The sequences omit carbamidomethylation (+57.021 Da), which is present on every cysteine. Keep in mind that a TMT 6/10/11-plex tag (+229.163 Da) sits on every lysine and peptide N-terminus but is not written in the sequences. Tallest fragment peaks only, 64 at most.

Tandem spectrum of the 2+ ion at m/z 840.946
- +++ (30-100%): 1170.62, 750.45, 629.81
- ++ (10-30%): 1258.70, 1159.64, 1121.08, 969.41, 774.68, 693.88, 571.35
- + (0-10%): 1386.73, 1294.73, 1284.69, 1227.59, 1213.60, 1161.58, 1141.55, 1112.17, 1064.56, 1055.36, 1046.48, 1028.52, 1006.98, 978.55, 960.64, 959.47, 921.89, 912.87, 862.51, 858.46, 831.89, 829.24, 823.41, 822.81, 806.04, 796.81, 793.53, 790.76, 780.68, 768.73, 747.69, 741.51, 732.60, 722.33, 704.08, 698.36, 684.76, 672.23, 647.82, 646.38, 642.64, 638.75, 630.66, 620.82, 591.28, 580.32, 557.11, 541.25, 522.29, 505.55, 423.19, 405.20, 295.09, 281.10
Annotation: b10 = 1258.70, b9 = 1159.64, b8 = 1046.48, b11 = 1386.73, b7 = 959.47, y3 = 423.19, b6 = 858.46, y4 = 522.29, y3-H2O = 405.20, y7 = 823.41, b8-H2O = 1028.52, y6 = 722.33, b4 = 672.23, b7 13C = 960.64, b9-H2O = 1141.55
Proposed peptides:
* DLVDDATSLVQLY | 99%
Chemical formula: C72[13C]4H122N15[15N]O26
Calculated monoisotopic mass: 1679.8821 Da
Bonds covered: 7 of 12
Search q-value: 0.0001
Protein's organism: Rattus norvegicus
Precursor neutral mass: 1679.877 Da
Stretches of unproven order: D1-D4, D5-A6, L12-Y13

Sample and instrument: In terms of species, the sample is from Rattus norvegicus. Conditions of this sample: strain: Han Wistar (RjHan:WI); time: 12 weeks on diet; diet: CDAA and CSAA animals mixed in one TMT plex. Proteolysis was carried out with trypsin. Fragmentation by CID; spectra measured on Orbitrap Fusion Lumos. Fragment tolerance: 0.5 m/z.